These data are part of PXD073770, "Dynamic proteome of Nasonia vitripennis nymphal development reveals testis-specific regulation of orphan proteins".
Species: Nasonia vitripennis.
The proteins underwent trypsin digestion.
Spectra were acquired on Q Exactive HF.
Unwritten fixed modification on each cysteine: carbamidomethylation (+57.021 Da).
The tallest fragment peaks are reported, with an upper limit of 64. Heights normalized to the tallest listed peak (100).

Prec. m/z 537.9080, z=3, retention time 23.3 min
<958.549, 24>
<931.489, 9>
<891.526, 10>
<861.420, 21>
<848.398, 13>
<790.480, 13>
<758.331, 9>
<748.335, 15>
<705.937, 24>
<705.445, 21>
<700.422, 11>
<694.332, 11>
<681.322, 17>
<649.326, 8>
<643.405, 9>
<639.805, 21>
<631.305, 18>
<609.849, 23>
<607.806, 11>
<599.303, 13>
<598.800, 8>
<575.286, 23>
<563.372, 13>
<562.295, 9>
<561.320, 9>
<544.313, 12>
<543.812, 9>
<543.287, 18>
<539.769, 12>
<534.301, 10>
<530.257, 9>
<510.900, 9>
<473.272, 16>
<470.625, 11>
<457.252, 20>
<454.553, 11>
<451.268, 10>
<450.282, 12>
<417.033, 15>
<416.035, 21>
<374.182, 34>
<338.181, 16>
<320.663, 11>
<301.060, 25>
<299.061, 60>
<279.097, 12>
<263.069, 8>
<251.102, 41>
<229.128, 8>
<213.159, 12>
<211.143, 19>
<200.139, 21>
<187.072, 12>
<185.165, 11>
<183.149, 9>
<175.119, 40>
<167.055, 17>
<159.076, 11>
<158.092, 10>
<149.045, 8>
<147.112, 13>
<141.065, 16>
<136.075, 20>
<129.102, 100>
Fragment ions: 175.119 (y1 +R), 450.282 (y3 +FK), 563.372 (y4 +L), 700.422 (y5 +H), 931.489 (y7 +CA), 539.769 (y8++ +M[Oxidation]), 575.286 (y9++ +A), 639.805 (y10++ +E), 187.072 (b2 +AD), 158.092 (y1-NH3), 543.287 (y9-CH4SO++), 607.806 (y10-CH4SO++), 159.076 (a2)
Candidate: ADM[Oxidation]EAM[Oxidation]CAHLFKR
P(correct): 0.99
Modified residues: oxidation on M3 and oxidation on M6; Intensity explained: 19%; Bond coverage: 9 of 12; Measured neutral mass: 1610.702 Da